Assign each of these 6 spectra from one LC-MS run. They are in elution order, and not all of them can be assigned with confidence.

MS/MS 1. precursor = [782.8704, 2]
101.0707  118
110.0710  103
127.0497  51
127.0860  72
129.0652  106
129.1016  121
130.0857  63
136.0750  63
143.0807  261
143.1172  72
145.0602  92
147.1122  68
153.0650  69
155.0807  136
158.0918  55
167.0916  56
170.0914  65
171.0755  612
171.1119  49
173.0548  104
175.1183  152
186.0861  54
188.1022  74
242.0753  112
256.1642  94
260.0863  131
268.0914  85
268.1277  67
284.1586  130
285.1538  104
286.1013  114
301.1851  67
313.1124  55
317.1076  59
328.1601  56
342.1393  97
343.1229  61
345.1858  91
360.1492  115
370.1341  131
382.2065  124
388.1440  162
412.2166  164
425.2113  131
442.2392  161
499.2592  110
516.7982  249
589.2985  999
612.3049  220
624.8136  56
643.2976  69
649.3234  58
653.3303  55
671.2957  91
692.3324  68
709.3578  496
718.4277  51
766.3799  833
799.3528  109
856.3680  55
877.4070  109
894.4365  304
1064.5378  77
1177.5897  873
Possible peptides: {"GSDGAP[Oxidation]GLQGPP[Oxidation]GPP[Oxidation]GR": "moderate"}
Ions assigned:
immonium Q 101.07
b2-H2O 127.05
GP-CO internal 127.09
GA internal 129.07
P[Oxidation]G-CO internal 143.08
GL-CO internal 143.12
b2 145.06
GP internal 155.08
y1-NH3 158.09
P[Oxidation]G internal 171.08
GL internal 171.11
DG internal 173.05
y1 175.12
QG internal 186.09
b3-H2O 242.08
b3 260.09
GPP[Oxidation] internal 268.13
P[Oxidation]GL internal 284.16
b4 317.11
y3-NH3 328.16
y3 345.19
a5 360.15
b5-H2O 370.13
b5 388.14
P[Oxidation]GLQ internal 412.22
y4-NH3 425.21
y4 442.24
y5 499.26
y12++ 589.30
y6 612.30
y13++ 624.81
a8 643.30
y14++ 653.33
b8 671.30
y7-NH3 692.33
y7 709.36
y8 766.38
b9 799.35
b10 856.37
y9-NH3 877.41
y9 894.44
y11 1064.54
y12 1177.59

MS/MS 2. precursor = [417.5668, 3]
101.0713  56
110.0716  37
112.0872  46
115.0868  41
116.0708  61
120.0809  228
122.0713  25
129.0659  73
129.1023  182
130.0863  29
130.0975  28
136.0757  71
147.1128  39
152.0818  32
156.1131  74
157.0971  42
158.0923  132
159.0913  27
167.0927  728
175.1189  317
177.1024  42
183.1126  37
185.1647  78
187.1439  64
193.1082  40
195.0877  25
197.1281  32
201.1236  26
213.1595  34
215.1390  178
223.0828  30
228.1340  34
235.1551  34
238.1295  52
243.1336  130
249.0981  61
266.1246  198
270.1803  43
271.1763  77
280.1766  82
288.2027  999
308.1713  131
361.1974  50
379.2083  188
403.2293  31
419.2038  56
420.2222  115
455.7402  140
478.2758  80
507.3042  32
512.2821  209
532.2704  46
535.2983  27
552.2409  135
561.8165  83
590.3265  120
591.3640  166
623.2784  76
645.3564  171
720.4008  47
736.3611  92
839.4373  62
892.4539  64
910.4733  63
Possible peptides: {"AGVLAH[Carbamidomethyl]LEDLR": "strong"}
Modified residues: carbamidomethylation on H6
Ions assigned:
a2 101.07
immonium H 110.07
immonium R-NH3 112.09
b2 129.07
GV-CO internal 129.10
GV internal 157.10
y1-NH3 158.09
y1 175.12
VL-CO internal 185.16
VL internal 213.16
LE-CO internal 215.14
b3 228.13
AH[Carbamidomethyl]-CO internal 238.13
LE internal 243.13
AH[Carbamidomethyl] internal 266.12
GVL internal 270.18
y2-NH3 271.18
H[Carbamidomethyl]L-CO internal 280.18
y2 288.20
H[Carbamidomethyl]L internal 308.17
LAH[Carbamidomethyl] internal 379.21
y3 403.23
y6++ 420.22
y7++ 455.74
VLAH[Carbamidomethyl] internal 478.28
y8++ 512.28
y4 532.27
H[Carbamidomethyl]LED internal 552.24
y9++ 561.82
y10++ 590.33
y5 645.36
y6 839.44
y7 910.47

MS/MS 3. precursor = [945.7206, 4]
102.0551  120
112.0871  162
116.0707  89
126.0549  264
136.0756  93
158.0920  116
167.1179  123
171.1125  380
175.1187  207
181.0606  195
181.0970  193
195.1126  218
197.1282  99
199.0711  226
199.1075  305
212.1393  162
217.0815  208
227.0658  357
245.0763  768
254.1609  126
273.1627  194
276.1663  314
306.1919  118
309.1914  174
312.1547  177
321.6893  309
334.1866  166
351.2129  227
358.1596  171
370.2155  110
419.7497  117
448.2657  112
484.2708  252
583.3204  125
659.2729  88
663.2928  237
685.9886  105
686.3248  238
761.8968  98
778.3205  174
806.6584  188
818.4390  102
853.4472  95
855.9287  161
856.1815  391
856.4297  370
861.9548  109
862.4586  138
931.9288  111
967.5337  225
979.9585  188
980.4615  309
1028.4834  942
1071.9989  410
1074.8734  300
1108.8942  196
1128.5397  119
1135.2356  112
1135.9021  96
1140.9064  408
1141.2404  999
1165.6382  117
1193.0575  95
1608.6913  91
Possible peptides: {"EDIPTPPRPPPPVEISPPPRPPPPPETDDEEETR with an M+2 precursor": "strong"}
Modified residues: none
Ions assigned:
a1 102.06
immonium R-NH3 112.09
y1-NH3 158.09
PP-CO internal 167.12
PT-CO internal 171.11
y1 175.12
PT-H2O internal 181.10
PP internal 195.11
PV internal 197.13
PT internal 199.11
a2 217.08
b2-H2O 227.07
b2 245.08
PR internal 254.16
y2 276.17
PPR internal 351.21
b3 358.16
PPRP internal 448.27
y11++ 659.27
y5 663.29
y18+++ 685.99
y18+++ M+1 686.32
b14++ 761.90
y6 778.32
b15++ 818.44
y31++++ 855.93
y31++++ M+1 856.18
y31++++ M+2 856.43
b16++ 861.95
b16++ M+1 862.46
y17++ 979.96
y17++ M+1 980.46
y18++ 1028.48
y19++ 1072.00
y29+++ 1074.87
y20++ 1128.54
y31+++ 1140.91
y31+++ M+1 1141.24
y21++ 1193.06
y14 1608.69

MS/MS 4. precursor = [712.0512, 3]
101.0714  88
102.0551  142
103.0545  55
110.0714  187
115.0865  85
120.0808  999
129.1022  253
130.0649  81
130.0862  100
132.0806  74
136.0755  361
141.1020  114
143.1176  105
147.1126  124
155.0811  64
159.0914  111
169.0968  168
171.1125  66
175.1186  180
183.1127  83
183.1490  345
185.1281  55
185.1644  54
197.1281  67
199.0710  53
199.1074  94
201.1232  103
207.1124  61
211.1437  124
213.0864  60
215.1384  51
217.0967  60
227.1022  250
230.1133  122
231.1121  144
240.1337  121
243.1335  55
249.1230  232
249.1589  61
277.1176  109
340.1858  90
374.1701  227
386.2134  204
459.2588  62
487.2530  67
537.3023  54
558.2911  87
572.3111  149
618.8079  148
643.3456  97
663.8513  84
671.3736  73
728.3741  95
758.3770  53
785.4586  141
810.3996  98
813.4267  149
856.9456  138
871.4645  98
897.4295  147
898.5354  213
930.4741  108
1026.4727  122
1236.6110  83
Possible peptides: {"KVPEFIALPIESGSENYLK": "strong"}
Modified residues: none
From protein: Bm3848 (Bm3848, A0A0H5SKM8)
Ions assigned:
immonium E 102.06
immonium F 120.08
y1-H2O 129.10
y1-NH3 130.09
immonium Y 136.08
y1 147.11
b2-NH3 211.14
PIE internal 340.19
PEF internal 374.17
PEFI internal 487.25
y4 537.30
PEFIA internal 558.29
y11++ 618.81
PEFIAL internal 671.37
b7 785.46
y7 810.40
y8 897.43
b8 898.54
y9 1026.47
y11 1236.61

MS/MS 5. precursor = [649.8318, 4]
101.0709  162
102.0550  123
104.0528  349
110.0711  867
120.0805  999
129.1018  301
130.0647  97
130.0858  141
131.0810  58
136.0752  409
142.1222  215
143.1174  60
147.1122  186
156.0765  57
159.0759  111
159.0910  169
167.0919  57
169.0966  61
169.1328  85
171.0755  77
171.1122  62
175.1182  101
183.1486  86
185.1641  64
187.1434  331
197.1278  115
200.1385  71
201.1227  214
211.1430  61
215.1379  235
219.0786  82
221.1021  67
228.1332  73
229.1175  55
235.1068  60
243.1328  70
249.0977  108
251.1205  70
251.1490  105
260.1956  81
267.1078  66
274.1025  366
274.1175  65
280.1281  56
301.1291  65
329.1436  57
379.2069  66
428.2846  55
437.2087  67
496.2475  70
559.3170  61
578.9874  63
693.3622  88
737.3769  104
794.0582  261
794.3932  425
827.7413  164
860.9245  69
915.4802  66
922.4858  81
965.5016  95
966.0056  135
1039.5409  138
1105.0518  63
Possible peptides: {"ITGDMFSGLEHLQHLNLEGNQIK with an M+2 precursor": "weak", "ITGDMFSGLEHLQ[Deamidated]HLNLEGNQIK with an M+1 precursor": "very weak", "ITGDMFSGLEHLQHLN[Deamidated]LEGNQIK with an M+1 precursor": "very weak"}
From protein: BMA-SYM-1 (Bma-sym-1, A0A0K0J7D6)
Ions assigned for the leading candidate:
immonium Q 101.07
immonium E 102.06
immonium M 104.05
immonium H 110.07
immonium F 120.08
y1-H2O 129.10
y1-NH3 130.09
TG-CO internal 131.08
GL-CO internal 143.12
y1 147.11
TG internal 159.08
GL internal 171.11
a2 187.14
b2-H2O 197.13
LN-CO internal 200.14
b2 215.14
LN internal 228.13
FS internal 235.11
LE internal 243.13
EH-H2O internal 249.10
HL internal 251.15
y2 260.20
EH internal 267.11
TGD internal 274.10
HLQ internal 379.21
GLEH internal 437.21
y5 559.32
y21+++ 794.06
y21+++ M+1 794.39
y22+++ 827.74
y8 915.48
y17++ 965.50
y17++ M+1 966.01

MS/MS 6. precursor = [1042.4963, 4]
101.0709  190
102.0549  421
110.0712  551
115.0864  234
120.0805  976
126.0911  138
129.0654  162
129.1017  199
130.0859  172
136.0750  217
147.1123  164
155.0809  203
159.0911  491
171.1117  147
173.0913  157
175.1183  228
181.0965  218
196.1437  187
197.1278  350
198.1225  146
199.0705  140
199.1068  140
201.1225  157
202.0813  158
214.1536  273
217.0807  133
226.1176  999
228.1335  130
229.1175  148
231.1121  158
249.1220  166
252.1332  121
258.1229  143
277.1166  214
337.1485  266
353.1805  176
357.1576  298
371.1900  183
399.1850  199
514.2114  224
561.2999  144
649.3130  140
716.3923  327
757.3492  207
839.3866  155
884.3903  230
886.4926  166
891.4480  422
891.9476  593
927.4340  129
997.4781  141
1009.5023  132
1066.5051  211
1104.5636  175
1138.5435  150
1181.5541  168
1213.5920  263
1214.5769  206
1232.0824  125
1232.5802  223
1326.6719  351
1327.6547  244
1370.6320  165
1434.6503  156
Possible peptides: {"QIEPTAEDLSNVEFETSEEVDVVHTFDSMGLGEELLR with an M+2 precursor": "strong"}
Modified residues: none
From protein: RNA helicase (Bm13697, A0A0J9YG30)
Ions assigned:
a1 101.07
immonium E 102.05
immonium H 110.07
immonium F 120.08
y1 175.12
a2 214.15
GLG internal 228.13
b3-H2O 353.18
b3 371.19
EPTA internal 399.19
PTAED internal 514.21
y6 716.39
b8 884.39
y8 886.49
b9 997.48
b10-H2O 1066.51
y10 1104.56
y21++ 1181.55
y22++ 1232.08
y22++ M+1 1232.58
y25++ 1434.65

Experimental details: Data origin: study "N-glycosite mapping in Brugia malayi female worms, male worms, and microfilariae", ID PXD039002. This sample is of Brugia malayi origin. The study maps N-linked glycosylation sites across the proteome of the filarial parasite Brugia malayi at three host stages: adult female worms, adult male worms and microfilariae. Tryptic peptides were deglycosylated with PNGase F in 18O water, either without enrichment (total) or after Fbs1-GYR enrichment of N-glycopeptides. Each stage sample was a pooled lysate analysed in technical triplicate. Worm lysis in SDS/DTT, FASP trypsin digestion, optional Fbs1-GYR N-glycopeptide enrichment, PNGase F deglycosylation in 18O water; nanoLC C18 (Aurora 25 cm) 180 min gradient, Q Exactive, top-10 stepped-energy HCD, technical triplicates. Experimental condition: material: microfilariae; time: microfilariae; treatment: PNGase F deglycosylation in 18O water; extract: total tryptic peptides (no enrichment). Protease for the digest: trypsin. Acquisition: HCD on Q Exactive.